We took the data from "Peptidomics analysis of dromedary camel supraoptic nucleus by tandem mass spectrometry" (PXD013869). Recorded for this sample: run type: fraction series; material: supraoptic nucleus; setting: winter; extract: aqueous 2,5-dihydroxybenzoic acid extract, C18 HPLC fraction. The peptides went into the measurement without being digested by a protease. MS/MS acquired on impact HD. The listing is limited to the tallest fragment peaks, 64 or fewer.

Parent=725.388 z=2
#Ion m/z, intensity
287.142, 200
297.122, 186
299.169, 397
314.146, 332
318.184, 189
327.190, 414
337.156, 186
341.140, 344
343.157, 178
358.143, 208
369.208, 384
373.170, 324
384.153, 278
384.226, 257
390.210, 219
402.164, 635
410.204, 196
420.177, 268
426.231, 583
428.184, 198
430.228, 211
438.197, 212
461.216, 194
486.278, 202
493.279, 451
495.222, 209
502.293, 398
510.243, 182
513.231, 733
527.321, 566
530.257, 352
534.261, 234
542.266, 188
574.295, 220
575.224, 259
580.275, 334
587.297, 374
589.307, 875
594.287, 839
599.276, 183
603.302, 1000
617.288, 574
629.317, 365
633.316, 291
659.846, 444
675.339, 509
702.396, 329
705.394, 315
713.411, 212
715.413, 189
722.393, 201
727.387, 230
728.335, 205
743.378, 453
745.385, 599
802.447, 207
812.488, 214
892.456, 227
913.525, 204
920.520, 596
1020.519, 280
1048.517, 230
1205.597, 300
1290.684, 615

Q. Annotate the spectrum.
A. y7 705.394, y9 +SK 920.520, b4 402.164, b5 +K 530.257, b6 +S 617.288, b7 +K 745.385, b8 +F 892.456, b10 +GA 1020.519, b12 +NA 1205.597, b12²⁺ 603.302, b13²⁺ +I 659.846, b4-H2O 384.153, b5-NH3 513.231, b6-H2O 599.276, b7-H2O 727.387, b12-H2O²⁺ 594.287, GANA internal 314.146

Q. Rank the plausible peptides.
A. GTENKSKFGANAIL
P(correct): 0.99

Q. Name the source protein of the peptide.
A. Enolase (Cadr_000013178, A0A5N4DC45), residues 109 to 122.

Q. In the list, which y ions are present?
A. y7 and y9.

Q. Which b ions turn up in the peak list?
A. b4, b5, b6, b7, b8, b10, b12 and b13.

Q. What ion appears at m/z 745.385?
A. m/z 745.385 is b7: the first 7 residues (GTENKSK), charge 1+.